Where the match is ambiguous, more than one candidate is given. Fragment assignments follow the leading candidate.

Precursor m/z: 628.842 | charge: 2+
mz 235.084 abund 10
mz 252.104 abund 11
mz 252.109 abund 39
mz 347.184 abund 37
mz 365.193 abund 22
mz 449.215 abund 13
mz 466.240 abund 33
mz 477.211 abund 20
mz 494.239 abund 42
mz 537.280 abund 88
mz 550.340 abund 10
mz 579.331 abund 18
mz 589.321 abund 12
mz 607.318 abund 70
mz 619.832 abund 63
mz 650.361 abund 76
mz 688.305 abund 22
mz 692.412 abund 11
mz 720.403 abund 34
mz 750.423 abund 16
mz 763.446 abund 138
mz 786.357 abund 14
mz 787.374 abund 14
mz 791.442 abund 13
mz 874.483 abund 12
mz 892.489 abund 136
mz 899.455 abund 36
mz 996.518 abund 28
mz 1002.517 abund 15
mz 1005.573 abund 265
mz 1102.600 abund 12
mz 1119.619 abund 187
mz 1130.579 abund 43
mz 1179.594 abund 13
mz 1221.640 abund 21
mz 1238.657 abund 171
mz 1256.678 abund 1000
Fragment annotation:
466.240 → y4
537.280 → y5 +A
650.361 → y6 +L
763.446 → y7 +L
892.489 → y8 +E
1005.573 → y9 +L
1119.619 → y10 +N
252.109 → b2 +HN
365.193 → b3 +L
494.239 → b4 +E
607.318 → b5 +L
720.403 → b6 +L
791.442 → b7 +A
449.215 → y4-17
874.483 → y8-18
235.084 → b2-17
347.184 → b3-18
477.211 → b4-17
692.412 → a6
619.832 → precursor-18^2
1256.678 → precursor
Rank 1: HNLELLAGFSR
Confidence in the match: very strong
Other candidates: none
Modifications: none; Chemical formula: C56H89N17O16; Intensity explained: 84%; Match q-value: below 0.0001; Protein: SusC/RagA family TonB-linked outer membrane protein (D1632_13015, A0A3M7L928); Measured neutral mass: 1255.669 Da

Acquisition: The sample derives from Chryseobacterium nematophagum. Recorded for this sample: material: culture supernatant (secreted proteins); genotype: wild type; time: overnight culture; extract: TCA precipitation. The digest was prepared with trypsin. Analysis was carried out on timsTOF HT.